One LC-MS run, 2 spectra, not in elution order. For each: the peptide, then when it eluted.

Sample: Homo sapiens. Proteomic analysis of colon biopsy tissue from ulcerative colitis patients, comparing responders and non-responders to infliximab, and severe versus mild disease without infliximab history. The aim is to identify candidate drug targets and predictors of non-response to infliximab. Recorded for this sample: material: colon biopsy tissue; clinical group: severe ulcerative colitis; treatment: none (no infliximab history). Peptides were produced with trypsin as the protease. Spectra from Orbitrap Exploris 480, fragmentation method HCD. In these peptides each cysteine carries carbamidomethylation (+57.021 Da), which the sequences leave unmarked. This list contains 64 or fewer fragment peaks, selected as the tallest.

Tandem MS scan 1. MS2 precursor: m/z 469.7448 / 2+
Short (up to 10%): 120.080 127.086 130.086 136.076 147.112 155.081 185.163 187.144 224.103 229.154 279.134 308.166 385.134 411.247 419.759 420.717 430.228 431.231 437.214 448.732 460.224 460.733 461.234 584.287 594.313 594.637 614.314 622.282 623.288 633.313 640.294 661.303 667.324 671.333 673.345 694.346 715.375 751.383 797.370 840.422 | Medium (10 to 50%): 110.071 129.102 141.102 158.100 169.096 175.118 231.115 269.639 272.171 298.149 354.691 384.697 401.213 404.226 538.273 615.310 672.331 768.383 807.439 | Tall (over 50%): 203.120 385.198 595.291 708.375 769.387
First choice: MVLGHEPR
Match probability: 0.99
Interpreted peaks: 708.375 y6+; 203.120 a2+; 595.291 y5+; 354.691 y6++; 231.115 b2+; 272.171 y2+; 807.439 y7+; 298.149 y5++; 538.273 b5+; 110.071 H immonium; 404.226 y7++; 175.118 y1+; 269.639 y4++; 401.213 y3+; 667.324 b6+; 437.214 internal LGHE; 461.234 parent-NH3++
tR = 19.5 min

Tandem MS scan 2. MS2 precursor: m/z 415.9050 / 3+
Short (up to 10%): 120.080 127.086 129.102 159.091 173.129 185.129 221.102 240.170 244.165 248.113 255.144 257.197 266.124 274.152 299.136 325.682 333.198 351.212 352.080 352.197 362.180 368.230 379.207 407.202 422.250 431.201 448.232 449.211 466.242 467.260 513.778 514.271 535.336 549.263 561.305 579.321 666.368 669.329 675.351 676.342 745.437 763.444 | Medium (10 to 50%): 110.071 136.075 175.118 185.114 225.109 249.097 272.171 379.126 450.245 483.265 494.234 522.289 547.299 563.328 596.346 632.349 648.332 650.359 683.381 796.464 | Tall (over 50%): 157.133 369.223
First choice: AIQHISLNPPR
Match probability: 0.99
Interpreted peaks: 369.223 y3+; 157.133 a2+; 483.265 y4+; 650.359 b6+; 175.118 y1+; 683.381 y6+; 796.464 y7+; 522.289 y9-H2O++; 632.349 b6-H2O+; 272.171 y2+; 563.328 b5+; 450.245 b4+; 110.071 H immonium; 185.114 y3++; 596.346 y5+; 745.437 b7-H2O+; 352.197 y3-NH3+; 466.242 y4-NH3+; 467.260 y8++; 351.212 y3-H2O+; 185.129 b2+; 379.207 internal IQH; 579.321 y5-NH3+; 422.250 a4+; 325.682 b6++; 763.444 b7+; 266.124 internal QH; 255.144 y2-NH3+; 535.336 a5+
tR = 27.2 min